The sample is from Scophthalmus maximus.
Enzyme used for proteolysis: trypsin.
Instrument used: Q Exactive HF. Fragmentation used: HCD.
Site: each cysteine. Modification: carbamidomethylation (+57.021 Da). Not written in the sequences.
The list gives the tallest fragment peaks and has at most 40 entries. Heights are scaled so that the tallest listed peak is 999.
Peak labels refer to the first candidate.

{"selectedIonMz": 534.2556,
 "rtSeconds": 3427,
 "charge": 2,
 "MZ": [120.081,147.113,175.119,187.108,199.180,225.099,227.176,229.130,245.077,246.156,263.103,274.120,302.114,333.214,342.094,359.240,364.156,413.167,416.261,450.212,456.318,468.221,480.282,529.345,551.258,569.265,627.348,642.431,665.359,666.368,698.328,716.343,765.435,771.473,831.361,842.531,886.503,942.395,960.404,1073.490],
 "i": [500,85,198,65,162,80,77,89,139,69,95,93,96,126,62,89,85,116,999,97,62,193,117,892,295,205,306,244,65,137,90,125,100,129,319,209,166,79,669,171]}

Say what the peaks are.
* 147.11 = y1
* 333.21 = y3
* 480.28 = y4
* 627.35 = y5
* 342.09 = b3
* 120.08 = Imm-F

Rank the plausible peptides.
[Gln->pyro-Glu]-QDDVFFSVK
Match probability: 99%
Probable co-eluting peptide: HSGSVTFDEILGIAR, 3+, precursor 534.61. Ions: y1 175.12, b2 225.10, y2 246.16, y3 359.24, y4 416.26, b5 468.22, y5 529.35, b6 569.27, y6 642.43, y7 771.47, b8 831.36, y8 886.50, b9 960.40, b10 1073.49